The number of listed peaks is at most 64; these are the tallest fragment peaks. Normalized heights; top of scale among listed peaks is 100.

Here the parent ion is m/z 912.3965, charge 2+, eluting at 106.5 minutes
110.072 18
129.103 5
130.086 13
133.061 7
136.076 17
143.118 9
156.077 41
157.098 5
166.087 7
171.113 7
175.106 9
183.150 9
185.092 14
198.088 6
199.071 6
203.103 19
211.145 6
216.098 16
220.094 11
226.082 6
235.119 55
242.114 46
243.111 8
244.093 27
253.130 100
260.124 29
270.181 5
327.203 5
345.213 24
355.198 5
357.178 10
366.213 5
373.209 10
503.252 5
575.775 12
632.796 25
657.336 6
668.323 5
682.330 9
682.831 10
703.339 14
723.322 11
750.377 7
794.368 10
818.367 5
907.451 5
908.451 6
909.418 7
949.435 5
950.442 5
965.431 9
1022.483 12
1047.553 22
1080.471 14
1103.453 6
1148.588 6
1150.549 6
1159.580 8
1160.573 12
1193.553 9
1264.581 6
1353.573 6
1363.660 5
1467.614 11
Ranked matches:
- NEINC[Carbamidomethyl]LDFDYTYTR, firm
Mods: carbamidomethylation on C5
Elemental formula: C79H114N20O28S
Monoisotopic mass: 1822.7832 Da
Bond coverage: 8 of 13
Source protein: Anaphase-promoting complex subunit 4-like WD40 domain-containing protein (DPMN_035660, A0A9D4RL79)
Location: 152-165
Measured neutral mass: 1822.778 Da
Marked peaks: y5 (703.339) | y6 (818.367) | y7 (965.431) | y8 (1080.471) | y9 (1193.553) | y10 (1353.573) | y11 (1467.614) | b2 (244.093) | b3 (357.178) | b2-H2O (226.082) | b9-H2O (1103.453) | a2 (216.098) | imm Y (136.076)

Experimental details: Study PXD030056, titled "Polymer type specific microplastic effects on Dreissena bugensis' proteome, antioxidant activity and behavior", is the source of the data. Species: Dreissena rostriformis bugensis. The sample: material: digestive gland. Protein cleavage by trypsin. The mass spectrometer was Q Exactive HF-X.